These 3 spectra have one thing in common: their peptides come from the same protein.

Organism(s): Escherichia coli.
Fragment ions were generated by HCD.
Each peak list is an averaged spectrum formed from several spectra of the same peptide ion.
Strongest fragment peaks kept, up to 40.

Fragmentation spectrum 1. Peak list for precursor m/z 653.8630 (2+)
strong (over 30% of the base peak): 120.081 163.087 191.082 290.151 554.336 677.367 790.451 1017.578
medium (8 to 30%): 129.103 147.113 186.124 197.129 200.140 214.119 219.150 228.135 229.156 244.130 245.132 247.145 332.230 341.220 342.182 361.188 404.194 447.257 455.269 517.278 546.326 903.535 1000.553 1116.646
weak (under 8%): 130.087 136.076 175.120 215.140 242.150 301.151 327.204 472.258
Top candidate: (carb)-FVNILMVDGKK (confident, 99%)
Fragment annotation: 147.113: y1, 332.230: y3, 447.257: y4, 546.326: y5, 677.367: y6, 790.451: y7, 903.535: y8, 1017.578: y9, 1116.646: y10, 191.082: b1, 290.151: b2, 404.194: b3, 517.278: b4, 129.103: y1-H2O, 130.087: y1-NH3, 1000.553: y9-NH3, 163.087: a1, 186.124: int GK, 200.140: int NI-CO, 214.119: int VN, 228.135: int NI, 245.132: int LM, 301.151: int DGK, 327.204: int VNI, 341.220: int NIL, 472.258: int NILM, 120.081: imm(F)

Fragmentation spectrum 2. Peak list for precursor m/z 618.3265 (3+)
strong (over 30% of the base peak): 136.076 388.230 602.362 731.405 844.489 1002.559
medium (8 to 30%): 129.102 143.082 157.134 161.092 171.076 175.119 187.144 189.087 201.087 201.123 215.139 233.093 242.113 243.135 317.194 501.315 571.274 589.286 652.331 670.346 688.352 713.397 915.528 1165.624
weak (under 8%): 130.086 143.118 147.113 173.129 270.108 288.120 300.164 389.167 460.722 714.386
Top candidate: STAESIVYSALETLAQ(me)R (confident, 99%)
Fragment annotation: 175.119: y1, 317.194: y2, 388.230: y3, 501.315: y4, 602.362: y5, 731.405: y6, 844.489: y7, 915.528: y8, 1002.559: y9, 1165.624: y10, 189.087: b2, 389.167: b4, 589.286: b6, 688.352: b7, 300.164: y2-NH3, 713.397: y6-H2O, 171.076: b2-H2O, 242.113: b3-H2O, 571.274: b6-H2O, 670.346: b7-H2O, 161.092: a2, 173.129: int SI-CO, 187.144: int TL-CO, 201.087: int AE, 201.123: int SI, 215.139: int TL, 243.135: int LE, 270.108: int AES-H2O, 288.120: int AES, 136.076: imm(Y)

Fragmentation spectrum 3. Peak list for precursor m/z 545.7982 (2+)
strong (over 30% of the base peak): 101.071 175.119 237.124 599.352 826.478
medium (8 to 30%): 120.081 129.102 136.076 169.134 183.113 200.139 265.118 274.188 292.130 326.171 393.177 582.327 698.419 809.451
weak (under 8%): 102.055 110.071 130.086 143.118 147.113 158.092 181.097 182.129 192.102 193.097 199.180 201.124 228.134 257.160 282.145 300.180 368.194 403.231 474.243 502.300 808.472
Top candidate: TYQVPVEVR (confident, 99%)
Fragment annotation: 175.119: y1, 274.188: y2, 403.231: y3, 502.300: y4, 599.352: y5, 300.180: y5 2+, 698.419: y6, 826.478: y7, 265.118: b2, 393.177: b3, 158.092: y1-NH3, 257.160: y2-NH3, 582.327: y5-NH3, 808.472: y7-H2O, 809.451: y7-NH3, 237.124: a2, 200.139: int QV-CO, 228.134: int QV, 292.130: int YQ, 326.171: int PVE, 101.071: imm(Q), 102.055: imm(E), 136.076: imm(Y)

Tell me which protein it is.
Small ribosomal subunit protein uS7 (rpsG, P02359).

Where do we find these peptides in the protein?
FVNILMVDGKK (26-36), STAESIVYSALETLAQR (37-53), TYQVPVEVR (84-92).

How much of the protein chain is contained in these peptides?
The peptides cover 37 of the 179 residues, i.e. 21%.